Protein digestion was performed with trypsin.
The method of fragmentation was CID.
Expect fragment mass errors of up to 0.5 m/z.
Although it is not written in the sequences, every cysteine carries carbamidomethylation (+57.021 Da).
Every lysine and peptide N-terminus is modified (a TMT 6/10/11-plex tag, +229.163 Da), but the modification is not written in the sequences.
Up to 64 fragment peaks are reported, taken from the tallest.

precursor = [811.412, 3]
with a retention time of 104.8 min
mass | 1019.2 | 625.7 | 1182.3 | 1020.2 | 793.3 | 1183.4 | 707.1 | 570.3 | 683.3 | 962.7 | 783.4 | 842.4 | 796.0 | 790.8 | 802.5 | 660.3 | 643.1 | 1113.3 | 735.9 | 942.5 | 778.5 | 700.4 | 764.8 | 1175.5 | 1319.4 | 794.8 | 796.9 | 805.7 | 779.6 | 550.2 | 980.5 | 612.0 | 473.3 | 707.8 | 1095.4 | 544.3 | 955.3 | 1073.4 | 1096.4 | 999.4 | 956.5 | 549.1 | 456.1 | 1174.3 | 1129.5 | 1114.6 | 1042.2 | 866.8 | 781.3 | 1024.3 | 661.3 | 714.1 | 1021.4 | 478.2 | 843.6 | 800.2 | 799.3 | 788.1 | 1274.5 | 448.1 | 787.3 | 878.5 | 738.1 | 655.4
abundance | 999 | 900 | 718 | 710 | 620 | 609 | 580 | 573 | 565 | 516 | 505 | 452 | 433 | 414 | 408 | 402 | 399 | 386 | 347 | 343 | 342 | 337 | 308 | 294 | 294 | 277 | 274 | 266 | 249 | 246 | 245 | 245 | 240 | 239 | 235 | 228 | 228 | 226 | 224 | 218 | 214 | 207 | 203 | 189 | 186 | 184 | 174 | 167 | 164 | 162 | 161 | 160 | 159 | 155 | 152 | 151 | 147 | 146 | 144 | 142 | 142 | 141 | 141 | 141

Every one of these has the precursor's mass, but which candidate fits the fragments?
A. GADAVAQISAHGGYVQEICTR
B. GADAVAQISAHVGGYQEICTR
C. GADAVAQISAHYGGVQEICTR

GADAVAQISAHYGGVQEICTR, labeled C.

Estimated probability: 99%
Fragment matches: 549.1 y4+, 1019.2 y9+, 1182.3 y10+, 1319.4 y11+, 660.3 y11++, 796.0 y14++, 980.5 y18++, 1073.4 y20++, 643.1 b5+, 714.1 b6+, 842.4 b7+, 955.3 b8+, 1042.2 b9+, 1113.3 b10+, 625.7 b11++, 707.1 b12++, 735.9 b13++, 764.8 b14++, 942.5 b17++, 1129.5 b20++, 788.1 y6-H2O+, 1024.3 b9-H2O+, 1095.4 b10-H2O+, 1020.2 y9+ iso1, 1183.4 y10+ iso1